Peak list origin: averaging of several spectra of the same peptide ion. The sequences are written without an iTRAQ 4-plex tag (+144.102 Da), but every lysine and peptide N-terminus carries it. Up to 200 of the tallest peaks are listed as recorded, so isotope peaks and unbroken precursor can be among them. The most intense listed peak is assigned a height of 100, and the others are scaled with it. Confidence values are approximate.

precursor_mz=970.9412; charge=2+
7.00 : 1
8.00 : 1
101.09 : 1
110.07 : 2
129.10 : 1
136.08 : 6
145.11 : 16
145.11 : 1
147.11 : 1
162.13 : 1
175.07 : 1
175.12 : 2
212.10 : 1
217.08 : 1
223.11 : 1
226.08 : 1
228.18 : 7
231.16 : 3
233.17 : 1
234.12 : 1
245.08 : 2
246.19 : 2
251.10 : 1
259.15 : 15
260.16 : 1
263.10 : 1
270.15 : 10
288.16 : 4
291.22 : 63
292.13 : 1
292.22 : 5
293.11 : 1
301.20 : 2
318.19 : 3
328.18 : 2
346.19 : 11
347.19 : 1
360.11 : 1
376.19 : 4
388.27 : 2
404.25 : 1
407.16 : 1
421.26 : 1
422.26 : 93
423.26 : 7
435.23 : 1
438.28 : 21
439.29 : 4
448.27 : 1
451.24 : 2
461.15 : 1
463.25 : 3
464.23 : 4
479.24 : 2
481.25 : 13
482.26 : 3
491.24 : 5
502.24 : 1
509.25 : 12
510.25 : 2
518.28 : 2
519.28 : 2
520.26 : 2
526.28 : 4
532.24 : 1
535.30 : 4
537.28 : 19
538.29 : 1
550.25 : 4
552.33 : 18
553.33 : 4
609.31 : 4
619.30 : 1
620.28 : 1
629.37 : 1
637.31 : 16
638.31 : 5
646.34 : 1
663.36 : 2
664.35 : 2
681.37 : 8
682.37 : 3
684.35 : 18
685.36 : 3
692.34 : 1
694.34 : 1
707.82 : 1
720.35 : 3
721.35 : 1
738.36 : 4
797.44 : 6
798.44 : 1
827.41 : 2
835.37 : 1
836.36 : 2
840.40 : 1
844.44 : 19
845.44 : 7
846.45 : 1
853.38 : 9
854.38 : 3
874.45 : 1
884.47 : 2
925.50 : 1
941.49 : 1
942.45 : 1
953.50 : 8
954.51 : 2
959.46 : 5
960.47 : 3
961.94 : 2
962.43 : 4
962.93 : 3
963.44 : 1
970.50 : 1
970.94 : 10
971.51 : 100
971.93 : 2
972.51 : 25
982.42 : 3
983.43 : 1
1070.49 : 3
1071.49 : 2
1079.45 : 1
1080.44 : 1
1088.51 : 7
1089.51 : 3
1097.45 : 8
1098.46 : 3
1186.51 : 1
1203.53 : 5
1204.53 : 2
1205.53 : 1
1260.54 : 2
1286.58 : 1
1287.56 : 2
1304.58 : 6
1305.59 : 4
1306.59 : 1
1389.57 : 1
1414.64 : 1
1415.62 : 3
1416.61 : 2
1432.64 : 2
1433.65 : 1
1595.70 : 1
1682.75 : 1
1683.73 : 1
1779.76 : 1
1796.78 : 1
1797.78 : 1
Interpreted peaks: y1 291.22 | y2 438.28 | y3 552.33 | y4 681.37 | y5 844.44 | y6 959.46 | y7 1088.51 | y8 1203.53 | y9 1304.58 | y10 1432.64 | y11 1595.70 | y12 1682.75 | b1 259.15 | b2 346.19 | b3 509.25 | b4 637.31 | b5 738.36 | b6 853.38 | b7 982.42 | b8 1097.45 | b10 1389.57 | y2-NH3 421.26 | y3-NH3 535.30 | y4-H2O 663.36 | y5-NH3 827.41 | y7-H2O 1070.49 | y8-NH3 1186.51 | y9-H2O 1286.58 | y9-NH3 1287.56 | y10-H2O 1414.64 | y10-NH3 1415.62 | y10-H2O 2+ 707.82 | b2-H2O 328.18 | b3-H2O 491.24 | b4-H2O 619.30 | b4-NH3 620.28 | b5-H2O 720.35 | b6-H2O 835.37 | b6-NH3 836.36 | b8-H2O 1079.45 | b8-NH3 1080.44 | a1 231.16 | a2 318.19 | a3 481.25 | a4 609.31 | precursor-H2O 2+ 961.94 | precursor-NH3 2+ 962.43 | precursor 2+ 970.94 | internal-TD 217.08 | internal-SY-CO 223.11 | internal-DE 245.08 | internal-SY 251.10 | internal-YQ 292.13 | internal-YE 293.11 | internal-DED 360.11 | internal-YEN 407.16 | internal-TDED 461.15 | Y immonium 136.08 | whole tag 145.11 | b1 M+1 260.16 | y1 M+1 292.22 | b2 M+1 347.19 | y2 M+1 439.29 | a3 M+1 482.26 | b3 M+1 510.25 | y3 M+1 553.33 | b4 M+1 638.31 | y4 M+1 682.37 | b5-H2O M+1 721.35 | y5 M+1 845.44 | y5 M+2 846.45 | b6 M+1 854.38 | y6 M+1 960.47 | precursor-NH3 2+ M+1 962.93 | precursor-NH3 2+ M+2 963.44 | b7 M+1 983.43 | y7-H2O M+1 1071.49 | y7 M+1 1089.51 | b8 M+1 1098.46 | y8 M+1 1204.53 | y8 M+2 1205.53 | y9 M+1 1305.59 | y9 M+2 1306.59 | y10-NH3 M+1 1416.61 | y10 M+1 1433.65 | y12 M+1 1683.73
Leading candidate: NSYQTDEDYENFK (99%)
Modifications: only the fixed ones
Chemical formula: C79[13C]6H121N19[15N]2O31
Monoisotopic mass: 1939.8679 Da
Share of listed intensity explained: 52%
Bond coverage: 12 of 12
Stretches of unproven order: none

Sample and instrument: Sample: Plasmodium falciparum. Spectra were acquired by HCD fragmentation.